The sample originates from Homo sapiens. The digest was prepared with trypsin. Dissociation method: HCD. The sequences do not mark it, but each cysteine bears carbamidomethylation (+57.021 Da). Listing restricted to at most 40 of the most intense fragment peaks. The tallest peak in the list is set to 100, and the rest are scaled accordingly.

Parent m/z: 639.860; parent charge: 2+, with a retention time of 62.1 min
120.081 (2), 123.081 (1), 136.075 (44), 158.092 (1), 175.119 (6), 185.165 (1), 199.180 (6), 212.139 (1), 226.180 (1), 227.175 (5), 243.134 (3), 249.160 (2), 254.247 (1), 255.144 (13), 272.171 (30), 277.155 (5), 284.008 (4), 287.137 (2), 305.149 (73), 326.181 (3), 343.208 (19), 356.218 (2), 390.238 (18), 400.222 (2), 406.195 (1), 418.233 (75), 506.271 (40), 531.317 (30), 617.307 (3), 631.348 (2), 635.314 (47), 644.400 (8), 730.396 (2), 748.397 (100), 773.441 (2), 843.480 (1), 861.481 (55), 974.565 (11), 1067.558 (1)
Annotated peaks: {"175.119": "y1 +R", "272.171": "y2 +P", "343.208": "y3 +A", "506.271": "y4 +Y", "635.314": "y5 +E", "748.397": "y6 +L", "861.481": "y7 +I", "974.565": "y8 +L", "305.149": "b2 +[+42.0106]-VY", "418.233": "b3 +L", "531.317": "b4 +I", "644.400": "b5 +L", "773.441": "b6 +E", "158.092": "y1-NH3", "255.144": "y2-NH3", "326.181": "y3-NH3", "617.307": "y5-H2O", "287.137": "b2-H2O", "400.222": "b3-H2O", "277.155": "a2", "390.238": "a3", "631.348": "precursor-NH3 2+", "199.180": "int LI-CO", "227.175": "int LI", "243.134": "int LE", "356.218": "int ILE", "406.195": "int LEY", "136.075": "imm. Y"}
Ranked matches:
  [+42.0106]-VYLILEYAPR (confident, 99%)
Formula: C62H95N13O16; Backbone bonds with an ion: 8 of 9; Protein: Aurora kinase C (AURKC, Q9UQB9); Location: 116-125; Organism: Homo sapiens; Neutral mass: 1277.705 Da; Order not shown by the fragments: V1-Y2